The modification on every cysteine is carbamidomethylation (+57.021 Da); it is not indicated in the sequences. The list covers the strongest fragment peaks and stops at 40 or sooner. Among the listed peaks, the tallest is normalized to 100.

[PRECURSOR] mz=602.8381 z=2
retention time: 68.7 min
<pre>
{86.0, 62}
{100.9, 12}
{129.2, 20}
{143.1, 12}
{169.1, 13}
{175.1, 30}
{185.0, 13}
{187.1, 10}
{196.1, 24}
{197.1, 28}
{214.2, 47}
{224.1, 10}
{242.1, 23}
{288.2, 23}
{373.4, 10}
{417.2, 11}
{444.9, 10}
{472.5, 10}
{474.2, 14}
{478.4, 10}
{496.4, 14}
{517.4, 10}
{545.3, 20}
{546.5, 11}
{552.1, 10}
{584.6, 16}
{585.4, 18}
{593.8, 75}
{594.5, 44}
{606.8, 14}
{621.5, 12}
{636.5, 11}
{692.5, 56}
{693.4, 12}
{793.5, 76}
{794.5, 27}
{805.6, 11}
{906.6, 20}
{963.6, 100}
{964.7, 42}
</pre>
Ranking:
1. QLGLTFQELR [99%]
Calculated mass: 1203.6612 Da | Intensity explained: 66% | Cleavages seen: 8 of 9 | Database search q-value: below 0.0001 | From protein: PH domain-containing protein (TGME49_202120, S8GEJ5) | Protein's organism: Toxoplasma gondii | Neutral mass: 1203.662 Da | Order not fixed by the main ion series: Q1-L2
What each peak is:
<pre>
{86.0, 62} = Imm-L/I
{100.9, 12} = ?
{129.2, 20} = ?
{143.1, 12} = ?
{169.1, 13} = ?
{175.1, 30} = y1
{185.0, 13} = ?
{187.1, 10} = ?
{196.1, 24} = ?
{197.1, 28} = ?
{214.2, 47} = a2
{224.1, 10} = b2-H2O
{242.1, 23} = b2
{288.2, 23} = y2
{373.4, 10} = ?
{417.2, 11} = y3
{444.9, 10} = y7-H2O^2+
{472.5, 10} = ?
{474.2, 14} = ?
{478.4, 10} = ?
{496.4, 14} = b5-NH3
{517.4, 10} = ?
{545.3, 20} = y4
{546.5, 11} = ?
{552.1, 10} = ?
{584.6, 16} = ?
{585.4, 18} = ?
{593.8, 75} = precursor-H2O^2+
{594.5, 44} = ?
{606.8, 14} = ?
{621.5, 12} = ?
{636.5, 11} = ?
{692.5, 56} = y5
{693.4, 12} = y5 13C
{793.5, 76} = y6
{794.5, 27} = y6 13C
{805.6, 11} = ?
{906.6, 20} = y7
{963.6, 100} = y8
{964.7, 42} = y8 13C
</pre>

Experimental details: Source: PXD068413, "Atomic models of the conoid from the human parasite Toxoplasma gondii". The specimen is from Toxoplasma gondii. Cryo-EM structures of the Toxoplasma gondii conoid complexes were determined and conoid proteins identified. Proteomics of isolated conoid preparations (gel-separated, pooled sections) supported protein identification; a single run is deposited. Digestion of the proteins employed trypsin. Instrument used: Orbitrap Eclipse. Expect fragment mass errors of up to 0.5 m/z.